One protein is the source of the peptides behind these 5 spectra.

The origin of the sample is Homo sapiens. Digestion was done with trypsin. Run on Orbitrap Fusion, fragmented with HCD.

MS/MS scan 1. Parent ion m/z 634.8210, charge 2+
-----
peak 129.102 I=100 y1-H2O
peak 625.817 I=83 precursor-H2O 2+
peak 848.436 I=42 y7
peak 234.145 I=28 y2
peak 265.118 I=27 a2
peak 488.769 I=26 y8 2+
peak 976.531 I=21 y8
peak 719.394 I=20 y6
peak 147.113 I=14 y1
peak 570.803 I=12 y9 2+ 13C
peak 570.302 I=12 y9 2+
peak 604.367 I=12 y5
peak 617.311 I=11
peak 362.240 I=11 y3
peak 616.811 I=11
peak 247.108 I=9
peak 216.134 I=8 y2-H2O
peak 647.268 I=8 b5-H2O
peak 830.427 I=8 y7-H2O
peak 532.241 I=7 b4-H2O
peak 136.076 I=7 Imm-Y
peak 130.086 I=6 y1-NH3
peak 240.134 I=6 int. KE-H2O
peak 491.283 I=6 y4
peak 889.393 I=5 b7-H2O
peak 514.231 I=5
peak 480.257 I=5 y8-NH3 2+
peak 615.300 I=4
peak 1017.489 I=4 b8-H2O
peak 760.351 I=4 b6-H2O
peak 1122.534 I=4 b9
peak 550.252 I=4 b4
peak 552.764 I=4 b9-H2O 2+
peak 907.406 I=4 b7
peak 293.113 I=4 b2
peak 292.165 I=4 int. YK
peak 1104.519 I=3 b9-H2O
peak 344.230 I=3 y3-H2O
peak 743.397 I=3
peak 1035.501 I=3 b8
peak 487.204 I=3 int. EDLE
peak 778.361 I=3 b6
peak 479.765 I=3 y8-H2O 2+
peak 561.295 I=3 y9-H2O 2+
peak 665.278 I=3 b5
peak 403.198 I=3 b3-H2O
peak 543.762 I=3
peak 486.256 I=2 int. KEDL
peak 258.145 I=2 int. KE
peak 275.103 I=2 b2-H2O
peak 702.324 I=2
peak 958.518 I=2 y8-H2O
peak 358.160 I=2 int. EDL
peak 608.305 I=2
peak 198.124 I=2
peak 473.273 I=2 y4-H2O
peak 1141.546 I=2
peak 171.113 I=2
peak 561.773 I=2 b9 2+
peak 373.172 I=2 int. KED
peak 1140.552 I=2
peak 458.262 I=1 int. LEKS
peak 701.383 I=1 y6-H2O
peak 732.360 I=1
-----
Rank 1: EYKEDLEKSK (confident)

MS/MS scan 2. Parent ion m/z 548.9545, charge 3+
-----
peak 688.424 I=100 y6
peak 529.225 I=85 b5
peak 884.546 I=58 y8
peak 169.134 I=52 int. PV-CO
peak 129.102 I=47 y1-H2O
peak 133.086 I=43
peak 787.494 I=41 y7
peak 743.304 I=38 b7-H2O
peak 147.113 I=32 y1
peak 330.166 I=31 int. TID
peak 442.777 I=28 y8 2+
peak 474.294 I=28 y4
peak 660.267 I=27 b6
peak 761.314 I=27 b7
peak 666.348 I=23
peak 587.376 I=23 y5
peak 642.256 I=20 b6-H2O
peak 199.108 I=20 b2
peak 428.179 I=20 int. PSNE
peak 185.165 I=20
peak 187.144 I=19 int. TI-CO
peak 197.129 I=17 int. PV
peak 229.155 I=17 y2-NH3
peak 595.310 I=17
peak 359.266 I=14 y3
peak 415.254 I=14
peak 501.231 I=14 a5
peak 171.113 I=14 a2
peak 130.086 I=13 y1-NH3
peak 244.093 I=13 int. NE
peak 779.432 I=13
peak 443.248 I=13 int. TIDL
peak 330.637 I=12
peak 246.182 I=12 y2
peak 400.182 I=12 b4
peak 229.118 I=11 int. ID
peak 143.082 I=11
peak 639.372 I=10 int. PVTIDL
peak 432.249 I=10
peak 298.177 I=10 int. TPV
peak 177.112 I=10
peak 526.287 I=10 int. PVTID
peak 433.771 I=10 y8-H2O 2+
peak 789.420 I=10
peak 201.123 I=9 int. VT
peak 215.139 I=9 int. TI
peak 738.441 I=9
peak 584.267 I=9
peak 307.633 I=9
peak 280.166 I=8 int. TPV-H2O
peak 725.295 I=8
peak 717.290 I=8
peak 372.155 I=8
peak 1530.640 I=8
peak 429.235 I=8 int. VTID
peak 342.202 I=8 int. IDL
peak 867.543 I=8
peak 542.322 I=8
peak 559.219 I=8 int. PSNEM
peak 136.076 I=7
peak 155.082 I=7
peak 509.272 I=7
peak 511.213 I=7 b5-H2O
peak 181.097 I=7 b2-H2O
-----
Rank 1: TPSNEMTPVTIDLVK (confident)

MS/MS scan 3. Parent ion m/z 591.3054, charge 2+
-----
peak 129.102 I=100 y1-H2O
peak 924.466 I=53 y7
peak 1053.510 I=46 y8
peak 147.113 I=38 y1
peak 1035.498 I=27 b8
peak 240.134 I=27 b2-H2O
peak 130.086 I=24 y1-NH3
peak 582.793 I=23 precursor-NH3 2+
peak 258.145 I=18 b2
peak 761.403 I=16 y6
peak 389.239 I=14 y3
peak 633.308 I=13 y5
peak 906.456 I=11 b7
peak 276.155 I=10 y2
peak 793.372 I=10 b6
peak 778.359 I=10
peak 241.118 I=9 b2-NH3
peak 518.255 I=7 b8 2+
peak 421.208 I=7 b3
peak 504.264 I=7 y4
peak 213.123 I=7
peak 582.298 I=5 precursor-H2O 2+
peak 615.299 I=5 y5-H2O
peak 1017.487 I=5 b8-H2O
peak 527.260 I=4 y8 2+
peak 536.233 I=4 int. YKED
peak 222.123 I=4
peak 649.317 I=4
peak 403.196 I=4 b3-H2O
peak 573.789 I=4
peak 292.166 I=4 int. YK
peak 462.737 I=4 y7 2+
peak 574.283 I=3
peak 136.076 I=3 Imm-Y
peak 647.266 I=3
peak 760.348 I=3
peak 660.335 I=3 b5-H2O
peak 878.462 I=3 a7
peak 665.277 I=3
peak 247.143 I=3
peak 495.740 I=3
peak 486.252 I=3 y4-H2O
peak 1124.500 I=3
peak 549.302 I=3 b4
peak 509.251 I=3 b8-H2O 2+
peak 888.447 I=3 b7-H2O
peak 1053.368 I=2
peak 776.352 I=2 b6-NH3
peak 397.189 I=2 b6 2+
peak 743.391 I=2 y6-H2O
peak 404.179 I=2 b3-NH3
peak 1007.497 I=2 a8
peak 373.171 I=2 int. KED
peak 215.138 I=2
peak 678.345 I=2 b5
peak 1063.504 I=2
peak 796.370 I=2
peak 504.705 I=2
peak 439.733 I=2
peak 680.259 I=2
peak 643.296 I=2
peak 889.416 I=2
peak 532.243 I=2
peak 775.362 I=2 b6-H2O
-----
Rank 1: KEYKEDLEK (confident)

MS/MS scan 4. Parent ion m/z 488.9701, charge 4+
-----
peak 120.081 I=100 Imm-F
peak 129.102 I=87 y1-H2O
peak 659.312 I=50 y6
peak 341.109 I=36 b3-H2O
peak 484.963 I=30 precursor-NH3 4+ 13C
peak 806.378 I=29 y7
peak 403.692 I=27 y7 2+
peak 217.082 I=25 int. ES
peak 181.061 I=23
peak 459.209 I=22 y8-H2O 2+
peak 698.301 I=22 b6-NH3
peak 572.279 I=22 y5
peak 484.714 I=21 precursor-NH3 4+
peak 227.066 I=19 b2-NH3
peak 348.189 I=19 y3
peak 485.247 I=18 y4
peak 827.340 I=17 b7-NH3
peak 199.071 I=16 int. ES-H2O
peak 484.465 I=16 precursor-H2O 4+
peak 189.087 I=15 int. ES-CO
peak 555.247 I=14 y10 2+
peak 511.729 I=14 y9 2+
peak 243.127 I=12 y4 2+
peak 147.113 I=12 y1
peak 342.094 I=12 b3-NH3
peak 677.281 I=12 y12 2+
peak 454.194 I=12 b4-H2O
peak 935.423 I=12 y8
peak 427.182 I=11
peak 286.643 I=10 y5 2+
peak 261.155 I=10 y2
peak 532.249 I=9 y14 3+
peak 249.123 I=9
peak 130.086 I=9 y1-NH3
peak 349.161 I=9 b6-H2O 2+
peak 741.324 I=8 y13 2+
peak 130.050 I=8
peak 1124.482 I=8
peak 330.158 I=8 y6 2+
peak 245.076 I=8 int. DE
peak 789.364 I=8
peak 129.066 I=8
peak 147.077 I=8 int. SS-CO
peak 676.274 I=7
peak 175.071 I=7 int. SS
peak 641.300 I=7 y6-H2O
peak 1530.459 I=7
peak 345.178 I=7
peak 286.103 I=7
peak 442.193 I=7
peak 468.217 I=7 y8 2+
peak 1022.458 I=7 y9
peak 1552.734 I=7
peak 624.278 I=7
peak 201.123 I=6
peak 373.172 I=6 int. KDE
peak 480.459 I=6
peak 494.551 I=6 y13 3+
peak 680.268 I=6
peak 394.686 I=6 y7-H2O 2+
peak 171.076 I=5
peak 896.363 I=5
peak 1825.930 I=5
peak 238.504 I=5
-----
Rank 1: QDDIKDESSEFSSHSNK (probable)

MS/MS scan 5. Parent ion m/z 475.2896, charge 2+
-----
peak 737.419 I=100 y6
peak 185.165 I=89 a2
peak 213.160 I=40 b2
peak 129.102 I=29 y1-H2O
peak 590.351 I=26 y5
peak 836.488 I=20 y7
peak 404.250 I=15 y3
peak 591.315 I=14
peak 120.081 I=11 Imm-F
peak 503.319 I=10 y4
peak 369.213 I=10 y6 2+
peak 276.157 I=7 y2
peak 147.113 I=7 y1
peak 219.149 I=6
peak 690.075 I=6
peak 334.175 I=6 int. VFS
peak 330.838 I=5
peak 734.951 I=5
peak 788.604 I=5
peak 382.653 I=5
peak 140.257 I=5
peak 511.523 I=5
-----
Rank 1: IVFSVKEK (confident)

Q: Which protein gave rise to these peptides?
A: PAX3- and PAX7-binding protein 1 (PAXBP1, Q9Y5B6).

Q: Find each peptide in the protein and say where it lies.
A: KEYKEDLEK (137-145), EYKEDLEKSK (138-147), IVFSVKEK (273-280), TPSNEMTPVTIDLVK (378-392), QDDIKDESSEFSSHSNK (488-504).

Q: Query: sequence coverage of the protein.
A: 6% of the sequence (51 out of 917 residues).